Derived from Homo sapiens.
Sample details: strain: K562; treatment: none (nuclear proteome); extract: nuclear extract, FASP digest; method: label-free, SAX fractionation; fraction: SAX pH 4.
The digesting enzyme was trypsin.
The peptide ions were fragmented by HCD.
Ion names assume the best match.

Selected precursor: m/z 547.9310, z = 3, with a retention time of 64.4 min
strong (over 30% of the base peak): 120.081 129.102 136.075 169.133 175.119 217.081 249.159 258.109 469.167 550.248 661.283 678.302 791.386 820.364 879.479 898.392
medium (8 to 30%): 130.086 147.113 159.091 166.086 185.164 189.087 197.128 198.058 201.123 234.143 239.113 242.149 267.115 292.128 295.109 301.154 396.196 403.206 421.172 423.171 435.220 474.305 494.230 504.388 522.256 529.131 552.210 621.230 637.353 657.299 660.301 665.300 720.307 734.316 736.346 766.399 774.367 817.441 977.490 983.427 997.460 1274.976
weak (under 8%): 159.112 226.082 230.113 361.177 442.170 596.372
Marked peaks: y1 at 147.113 | y2 at 234.143 | y4 at 435.220 | y5 at 550.248 | y6 at 678.302 | y7 at 791.386 | y7 2+ at 396.196 | y9 at 977.490 | b2 at 295.109 | b3 at 423.171 | b4 at 552.210 | b5 at 665.300 | y1-H2O at 129.102 | y1-NH3 at 130.086 | y6-H2O at 660.301 | y6-NH3 at 661.283 | y7-NH3 at 774.367 | b6-H2O at 734.316 | a2 at 267.115 | int. YQE at 421.172 | imm(Y) at 136.075
Peptide call: MYQEISVLQDNSSK, 0.99
Chemical formula: C69H112N18O26S; Backbone bonds with an ion: 10 of 13; Source protein: Hemogen (HEMGN, Q9BXL5); Position in protein: 176-189; Neutral mass: 1640.771 Da; Order taken from the database: M1-Y2, S6-V7, N11-S12